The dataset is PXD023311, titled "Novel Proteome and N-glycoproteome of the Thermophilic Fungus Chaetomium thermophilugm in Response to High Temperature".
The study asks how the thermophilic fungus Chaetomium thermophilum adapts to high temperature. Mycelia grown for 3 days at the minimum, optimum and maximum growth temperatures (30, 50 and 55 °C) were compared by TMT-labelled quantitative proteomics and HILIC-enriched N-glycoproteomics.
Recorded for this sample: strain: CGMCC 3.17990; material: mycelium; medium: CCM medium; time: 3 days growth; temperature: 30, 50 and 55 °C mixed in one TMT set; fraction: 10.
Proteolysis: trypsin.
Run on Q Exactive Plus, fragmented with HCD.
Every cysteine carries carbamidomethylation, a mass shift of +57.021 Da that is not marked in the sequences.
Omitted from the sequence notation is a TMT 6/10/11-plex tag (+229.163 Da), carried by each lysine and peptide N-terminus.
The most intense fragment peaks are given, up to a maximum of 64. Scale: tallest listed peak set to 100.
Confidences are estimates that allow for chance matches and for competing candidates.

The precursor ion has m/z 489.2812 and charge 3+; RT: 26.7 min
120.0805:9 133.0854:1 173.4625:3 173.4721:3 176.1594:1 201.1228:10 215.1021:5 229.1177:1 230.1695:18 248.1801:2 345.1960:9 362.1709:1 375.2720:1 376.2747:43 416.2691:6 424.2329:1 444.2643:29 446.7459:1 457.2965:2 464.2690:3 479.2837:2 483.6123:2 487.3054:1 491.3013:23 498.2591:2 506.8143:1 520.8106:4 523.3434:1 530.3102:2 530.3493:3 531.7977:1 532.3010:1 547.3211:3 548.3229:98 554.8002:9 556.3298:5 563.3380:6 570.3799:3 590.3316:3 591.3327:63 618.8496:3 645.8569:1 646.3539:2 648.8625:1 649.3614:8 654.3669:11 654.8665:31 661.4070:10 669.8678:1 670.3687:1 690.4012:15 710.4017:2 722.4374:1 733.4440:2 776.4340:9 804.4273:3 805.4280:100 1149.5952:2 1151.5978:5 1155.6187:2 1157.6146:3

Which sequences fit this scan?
{"DVFVDIGDK": "near certain, 99%"}

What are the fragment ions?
[(120.0805, "Imm-F"), (201.1228, "int(DI-CO)"), (215.1021, "int(VD)"), (229.1177, "int(DI)"), (230.1695, "cleaved tag"), (345.1960, "b1"), (362.1709, "int(FVD)"), (376.2747, "y1"), (416.2691, "a2"), (444.2643, "b2"), (491.3013, "y2"), (530.3102, "y3-H2O"), (548.3229, "y3"), (563.3380, "a3"), (591.3327, "b3"), (661.4070, "y4"), (690.4012, "b4"), (776.4340, "y5"), (805.4280, "b5")]

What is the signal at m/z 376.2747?
You are looking at y1 at m/z 376.2747, which corresponds to the last residue (K), charge 1+.

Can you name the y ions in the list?
y1, y2, y3, y4 and y5.

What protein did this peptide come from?
IMP-specific 5'-nucleotidase 1 (CTHT_0011740, G0S0Z1, Chaetomium thermophilum), residues 347 to 355.